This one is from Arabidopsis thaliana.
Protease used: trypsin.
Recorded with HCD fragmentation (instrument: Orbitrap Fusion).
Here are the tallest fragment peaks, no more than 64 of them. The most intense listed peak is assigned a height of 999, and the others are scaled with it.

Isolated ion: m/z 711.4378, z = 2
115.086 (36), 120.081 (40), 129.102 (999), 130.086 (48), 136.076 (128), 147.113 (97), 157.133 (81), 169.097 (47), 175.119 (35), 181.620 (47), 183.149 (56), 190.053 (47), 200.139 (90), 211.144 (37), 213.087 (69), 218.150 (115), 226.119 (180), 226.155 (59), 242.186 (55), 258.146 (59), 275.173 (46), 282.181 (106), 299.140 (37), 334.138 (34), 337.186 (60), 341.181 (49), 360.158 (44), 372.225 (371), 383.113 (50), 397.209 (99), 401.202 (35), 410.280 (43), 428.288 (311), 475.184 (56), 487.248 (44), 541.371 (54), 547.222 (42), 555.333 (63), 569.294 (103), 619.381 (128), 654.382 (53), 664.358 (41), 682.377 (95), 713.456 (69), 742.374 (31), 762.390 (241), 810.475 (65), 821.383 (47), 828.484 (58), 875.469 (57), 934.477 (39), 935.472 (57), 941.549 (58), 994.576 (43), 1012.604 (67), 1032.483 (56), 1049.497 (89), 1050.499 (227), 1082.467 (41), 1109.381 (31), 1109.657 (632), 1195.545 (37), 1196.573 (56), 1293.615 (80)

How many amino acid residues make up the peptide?
Length: 14 residues.

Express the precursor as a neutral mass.
Result 1420.861 Da; calc: (m/z − 1.00728) × 2.

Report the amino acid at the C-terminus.
Lysine (K).

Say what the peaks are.
147.113: y(1) +K | 218.150: y(2) +A | 428.288: y(4) +PI | 541.371: y(5) +L | 713.456: y(7) +TA | 828.484: y(8) +D | 1012.604: y(10) +AL | 1109.657: y(11) +P | 555.333: y(11)++ | 619.381: y(12)++ +K | 410.280: b(4) | 810.475: b(8) | 129.102: y(1)-H2O | 130.086: y(1)-NH3 | 200.139: y(2)-H2O | 157.133: a(2) | 282.181: int(PAL) | 397.209: int(PALD) | 401.202: int(ALDT) | 569.294: int(PALDTA)

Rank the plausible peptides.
{"ALKPALDTALPIAK": "confident"}

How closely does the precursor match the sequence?
By calculation the m/z is 711.4400, which means an error of -3.0 ppm.

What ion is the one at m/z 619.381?
The peak at m/z 619.381 is the ion y(12)++, which here means the last 12 residues (KPALDTALPIAK), charge 2+.

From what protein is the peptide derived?
Calcium sensing receptor, chloroplastic (CAS, Q9FN48), residues 101 to 114 (shared; other genes: 2).